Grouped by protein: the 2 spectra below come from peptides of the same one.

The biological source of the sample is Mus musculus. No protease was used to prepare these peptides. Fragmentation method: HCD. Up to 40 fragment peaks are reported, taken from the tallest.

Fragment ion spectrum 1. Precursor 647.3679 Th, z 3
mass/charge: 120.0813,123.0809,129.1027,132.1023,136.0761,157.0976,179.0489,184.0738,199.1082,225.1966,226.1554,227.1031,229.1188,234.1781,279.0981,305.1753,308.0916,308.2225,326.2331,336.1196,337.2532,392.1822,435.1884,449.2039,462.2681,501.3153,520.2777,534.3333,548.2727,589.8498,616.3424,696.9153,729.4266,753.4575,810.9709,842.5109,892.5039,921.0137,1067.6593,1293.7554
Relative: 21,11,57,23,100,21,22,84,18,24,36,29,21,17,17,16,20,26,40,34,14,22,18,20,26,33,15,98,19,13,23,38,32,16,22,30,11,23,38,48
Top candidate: VGYDLVPEPKIIDAALRA
Conf.: very strong, 99%
Peak identities: 501.32 [y5]; 616.34 [y6]; 729.43 [y7]; 842.51 [y8]; 1067.66 [y10]; 534.33 [y10++]; 1293.76 [y12]; 696.92 [y13++]; 753.46 [y14++]; 810.97 [y15++]; 892.50 [y16++]; 921.01 [y17++]; 157.10 [b2]; 435.19 [b4]; 548.27 [b5]; 589.85 [y11-H2O++]; 129.10 [a2]; 520.28 [a5]; 199.11 [int(PE-CO)]; 226.16 [int(PK)]; 227.10 [int(PE)]; 229.12 [int(DL)]; 279.10 [int(YD)]; 336.12 [int(GYD)]; 392.18 [int(YDL)]; 449.20 [int(GYDL)]; 136.08 [imm(Y)]

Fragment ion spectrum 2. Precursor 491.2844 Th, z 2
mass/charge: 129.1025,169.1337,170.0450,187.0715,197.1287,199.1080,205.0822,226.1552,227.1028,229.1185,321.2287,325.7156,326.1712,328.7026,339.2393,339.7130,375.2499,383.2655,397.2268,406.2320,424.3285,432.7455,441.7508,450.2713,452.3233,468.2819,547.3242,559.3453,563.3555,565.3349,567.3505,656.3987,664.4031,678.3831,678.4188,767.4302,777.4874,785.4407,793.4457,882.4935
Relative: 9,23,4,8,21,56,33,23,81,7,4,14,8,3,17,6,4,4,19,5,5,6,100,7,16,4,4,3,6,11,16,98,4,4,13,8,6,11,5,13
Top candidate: VPEPKIIDA
Conf.: very strong, 99%
Peak identities: 205.08 [y2]; 559.35 [y5]; 656.40 [y6]; 328.70 [y6++]; 785.44 [y7]; 882.49 [y8]; 441.75 [y8++]; 197.13 [b2]; 326.17 [b3]; 664.40 [b6]; 777.49 [b7]; 187.07 [y2-H2O]; 767.43 [y7-H2O]; 432.75 [y8-H2O++]; 169.13 [a2]; 199.11 [int(PE-CO)]; 226.16 [int(PK)]; 227.10 [int(PE)]; 229.12 [int(ID)]; 339.24 [int(PKI)]; 452.32 [int(PKII)]; 468.28 [int(EPKI)]; 565.33 [int(PEPKI)]; 567.35 [int(PKIID)]; 678.42 [int(PEPKII)]

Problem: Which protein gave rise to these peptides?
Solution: Cytochrome c oxidase subunit 5A, mitochondrial (Cox5a, P12787).

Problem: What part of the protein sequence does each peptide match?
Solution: VGYDLVPEPKIIDAALRA (74-91), VPEPKIIDA (79-87).

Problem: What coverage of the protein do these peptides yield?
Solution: Residues covered: 18; residues in the protein: 146; coverage: 12%.